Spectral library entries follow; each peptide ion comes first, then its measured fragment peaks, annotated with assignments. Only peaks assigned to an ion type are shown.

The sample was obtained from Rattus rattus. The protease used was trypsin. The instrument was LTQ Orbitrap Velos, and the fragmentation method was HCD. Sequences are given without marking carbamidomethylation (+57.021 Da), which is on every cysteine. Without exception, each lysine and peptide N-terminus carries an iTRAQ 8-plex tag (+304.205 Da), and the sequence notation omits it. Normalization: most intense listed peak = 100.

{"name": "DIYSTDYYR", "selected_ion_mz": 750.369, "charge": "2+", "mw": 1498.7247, "peakList": {"112.087": [4, "Imm-R-NH3"],"136.076": [100, "Imm-Y"],"158.092": [14, "y1-NH3"],"171.076": [7, "internal-ST-H2O"],"175.119": [28, "y1"],"189.087": [2, "internal-ST"],"199.072": [1, "internal-TD-H2O"],"217.082": [4, "internal-TD"],"223.107": [5, "internal-YS-CO"],"233.092": [4, "internal-YS-H2O"],"249.160": [4, "internal-IY-CO"],"251.102": [12, "internal-YS"],"277.155": [1, "internal-IY"],"279.097": [2, "internal-DY"],"286.103": [7, "internal-STD-H2O"],"299.139": [13, "internal-YY-CO"],"304.111": [4, "internal-STD"],"305.209": [1, "intact tag"],"321.156": [11, "y2-NH3"],"327.135": [1, "internal-YY"],"338.182": [4, "y2"],"420.236": [40, "b1"],"467.173": [2, "internal-YSTD"],"484.219": [2, "y7++"],"501.246": [10, "y3"],"505.327": [3, "a2"],"533.321": [6, "b2"]}}
Estimated probability: 99%

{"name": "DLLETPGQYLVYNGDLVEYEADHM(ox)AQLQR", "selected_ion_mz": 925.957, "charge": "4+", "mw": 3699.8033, "peakList": {"101.071": [9, "Imm-Q"],"102.055": [6, "Imm-E"],"110.071": [4, "Imm-H"],"136.076": [100, "Imm-Y"],"155.081": [12, "internal-PG"],"172.072": [11, "internal-NG"],"175.119": [16, "y1"],"185.165": [9, "internal-LV-CO"],"213.161": [6, "internal-LV"],"229.118": [6, "internal-DL"],"249.160": [13, "internal-YL-CO"],"277.154": [13, "internal-YL"],"278.114": [9, "internal-YN"],"283.140": [90, "internal-PGQ"],"286.137": [9, "internal-GDL"],"287.099": [18, "internal-NGD"],"303.181": [8, "y2"],"384.187": [7, "internal-TPGQ"],"400.182": [8, "internal-NGDL"],"416.262": [10, "y3"],"420.238": [50, "b1"],"446.204": [21, "internal-PGQY"],"450.162": [13, "internal-YNGD"],"505.326": [8, "a2"],"515.299": [8, "b2-H2O"],"533.320": [49, "b2"],"544.315": [8, "y4"],"559.289": [5, "internal-PGQYL"],"615.355": [11, "y5"],"618.411": [7, "a3"],"646.404": [52, "b3"],"698.396": [11, "y6-CH4SO"],"747.460": [8, "a4"],"775.446": [71, "b4"],"835.451": [26, "y7-CH4SO"],"848.492": [6, "a5"],"858.483": [36, "b5-H2O"],"876.496": [96, "b5"],"899.455": [14, "y7"],"950.481": [12, "y8-CH4SO"],"1014.468": [8, "y8"],"1021.511": [12, "y9-CH4SO"],"1030.563": [8, "b7"],"1085.518": [10, "y9"],"1140.592": [4, "b8-H2O"],"1150.547": [13, "y10-CH4SO"],"1151.567": [8, "y10-CH4SO isotope"],"1158.626": [36, "b8"],"1313.628": [7, "y11-CH4SO"],"1321.707": [6, "b9"],"1377.591": [6, "y11"],"1442.677": [7, "y12-CH4SO"]}}
Estimated probability: 99%

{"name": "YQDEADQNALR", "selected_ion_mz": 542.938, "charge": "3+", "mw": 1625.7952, "peakList": {"101.071": [34, "Imm-Q"],"102.055": [32, "Imm-E"],"112.087": [6, "Imm-R-NH3"],"136.076": [81, "Imm-Y"],"158.092": [21, "y1-NH3"],"175.119": [87, "y1"],"187.072": [6, "internal-AD"],"217.082": [13, "internal-DE-CO"],"227.066": [23, "internal-DE-H2O"],"243.109": [6, "internal-QN"],"244.093": [30, "internal-QD"],"245.077": [22, "internal-DE"],"271.177": [15, "y2-NH3"],"288.203": [21, "y2"],"299.170": [4, "internal-NAL"],"305.210": [24, "intact tag"],"314.146": [9, "internal-QNA"],"315.129": [5, "internal-ADQ"],"342.213": [5, "y3-NH3"],"358.137": [7, "internal-DQN"],"359.241": [24, "y3"],"429.173": [11, "internal-ADQN"],"440.278": [35, "a1"],"456.257": [12, "y4-NH3"],"468.273": [100, "b1"],"473.283": [35, "y4"],"568.339": [7, "a2"],"584.316": [40, "y5-NH3"],"596.331": [23, "b2"],"601.342": [63, "y5"],"694.332": [6, "b3-NH3"],"699.341": [6, "y6-NH3"],"711.359": [48, "b3"],"716.369": [44, "y6"],"787.406": [33, "y7"],"812.409": [5, "a4"],"840.403": [14, "b4"],"898.438": [6, "y8-H2O"],"899.430": [4, "y8-H2O isotope"],"911.441": [5, "b5"],"916.448": [8, "y8"],"1031.471": [7, "y9"]}}
Estimated probability: 99%

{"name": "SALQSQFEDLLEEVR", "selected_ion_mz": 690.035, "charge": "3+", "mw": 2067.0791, "peakList": {"101.071": [22, "Imm-Q"],"102.055": [5, "Imm-E"],"112.087": [2, "Imm-R-NH3"],"158.092": [11, "y1-NH3"],"175.119": [36, "y1"],"198.087": [12, "internal-QS-H2O"],"199.180": [3, "internal-LL-CO"],"201.123": [8, "internal-DL-CO"],"215.140": [5, "internal-LE-CO"],"216.098": [15, "internal-QS"],"227.067": [3, "internal-ED-H2O"],"227.176": [3, "internal-LL"],"229.118": [7, "internal-DL"],"241.082": [2, "internal-EE-H2O"],"242.150": [5, "internal-LQ"],"243.134": [8, "internal-LE"],"245.077": [8, "internal-ED"],"249.123": [7, "internal-FE-CO"],"257.161": [10, "y2-NH3"],"259.092": [7, "internal-EE"],"274.187": [38, "y2"],"277.118": [8, "internal-FE"],"305.209": [4, "intact tag"],"340.149": [2, "internal-EDL-H2O"],"342.203": [3, "internal-DLL"],"358.160": [6, "internal-EDL"],"364.246": [2, "a1"],"372.177": [5, "internal-LEE"],"385.219": [2, "y3-H2O"],"386.202": [2, "y3-NH3"],"392.145": [14, "internal-FED"],"392.241": [34, "b1"],"403.229": [14, "y3"],"435.283": [15, "a2"],"445.267": [28, "b2-H2O"],"463.278": [100, "b2"],"471.244": [4, "internal-EDLL"],"505.228": [2, "internal-FEDL"],"514.261": [3, "y4-H2O"],"515.246": [2, "y4-NH3"],"532.273": [16, "y4"],"548.368": [16, "a3"],"576.362": [53, "b3"],"645.356": [20, "y5"],"676.427": [4, "a4"],"704.421": [25, "b4"],"758.441": [24, "y6"],"773.442": [8, "b5-H2O"],"791.455": [6, "b5"],"873.467": [16, "y7"],"901.502": [4, "b6-H2O"],"919.512": [8, "b6"],"984.500": [3, "y8-H2O"],"1002.510": [11, "y8"],"1149.582": [8, "y9"]}}
Estimated probability: 99%

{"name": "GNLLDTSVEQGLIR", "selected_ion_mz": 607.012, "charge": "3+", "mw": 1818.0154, "peakList": {"101.071": [3, "Imm-Q"],"102.055": [3, "Imm-E"],"112.087": [2, "Imm-R-NH3"],"158.092": [5, "y1-NH3"],"159.113": [6, "internal-SV-CO"],"171.076": [5, "internal-TS-H2O"],"175.119": [30, "y1"],"186.087": [3, "internal-QG"],"187.108": [2, "internal-SV"],"189.087": [2, "internal-TS"],"199.072": [3, "internal-DT-H2O"],"199.181": [3, "internal-LL-CO"],"201.124": [4, "internal-LD-CO"],"217.082": [3, "internal-DT"],"227.175": [1, "internal-LL"],"229.118": [7, "internal-LD"],"240.098": [7, "internal-EQ-H2O"],"258.109": [4, "internal-EQ"],"271.177": [9, "y2-NH3"],"288.203": [8, "y2"],"297.119": [8, "internal-EQG-H2O"],"299.171": [5, "internal-QGL"],"305.209": [4, "intact tag"],"315.130": [4, "internal-EQG"],"342.201": [1, "internal-LLD"],"362.231": [13, "b1"],"384.260": [2, "y3-NH3"],"401.287": [3, "y3"],"414.198": [1, "internal-VEQG"],"428.214": [2, "internal-EQGL"],"441.283": [3, "y4-NH3"],"448.278": [11, "a2"],"458.308": [15, "y4"],"476.273": [100, "b2"],"561.363": [25, "a3"],"569.341": [6, "y5-NH3"],"586.368": [17, "y5"],"589.358": [59, "b3"],"674.448": [3, "a4"],"697.400": [4, "y6-H2O"],"698.390": [2, "y6-NH3"],"702.443": [11, "b4"],"715.411": [26, "y6"],"814.477": [12, "y7"],"817.469": [12, "b5"],"900.509": [3, "b6-H2O"],"901.510": [10, "y8"],"918.519": [2, "b6"],"987.537": [4, "b7-H2O"],"1002.560": [5, "y9"],"1005.547": [1, "b7"],"1099.574": [2, "y10-H2O"],"1117.586": [6, "y10"]}}
Estimated probability: 99%

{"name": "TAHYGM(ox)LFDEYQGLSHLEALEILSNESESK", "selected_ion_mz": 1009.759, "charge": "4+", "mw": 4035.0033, "peakList": {"102.055": [8, "Imm-E"],"110.071": [55, "Imm-H"],"136.075": [14, "Imm-Y"],"202.082": [23, "internal-SN"],"226.082": [9, "internal-NE-H2O"],"243.134": [12, "internal-LE"],"244.092": [19, "internal-NE"],"305.209": [14, "intact tag"],"307.680": [30, "b3++"],"313.114": [8, "internal-SNE-H2O"],"314.172": [10, "internal-LEA"],"331.125": [16, "internal-SNE"],"389.212": [12, "b4++"],"406.257": [19, "b1"],"417.722": [39, "b5++"],"451.315": [62, "y1"],"477.294": [38, "b2"],"491.240": [79, "b6++"],"538.346": [100, "y2"],"547.783": [39, "b7++"],"586.358": [16, "a3"],"614.352": [52, "b3"],"621.318": [11, "b8++"],"649.381": [14, "y3-H2O"],"667.389": [38, "y3"],"678.831": [40, "b9++"],"724.345": [11, "b16+++"],"743.351": [39, "b10++"],"754.421": [91, "y4"],"777.415": [19, "b4"],"805.051": [30, "b18+++"],"805.385": [50, "b18+++ isotope"],"824.887": [13, "b11++"],"828.730": [36, "b19+++"],"865.460": [13, "y5-H2O"],"883.468": [23, "y5"],"888.914": [11, "b12++"],"917.415": [18, "b13++"],"981.473": [10, "b6"],"997.505": [22, "y6"],"1017.485": [11, "b15++"],"1066.536": [9, "y7-H2O"],"1067.528": [10, "y7-NH3"],"1084.540": [41, "y7"],"1086.011": [9, "b16++"],"1197.624": [14, "y8"],"1207.082": [12, "b18++"],"1207.580": [21, "b18++ isotope"],"1242.586": [21, "b19++"],"1331.667": [9, "y21-H2O++"],"1363.645": [11, "b21++"]}}
Estimated probability: 99%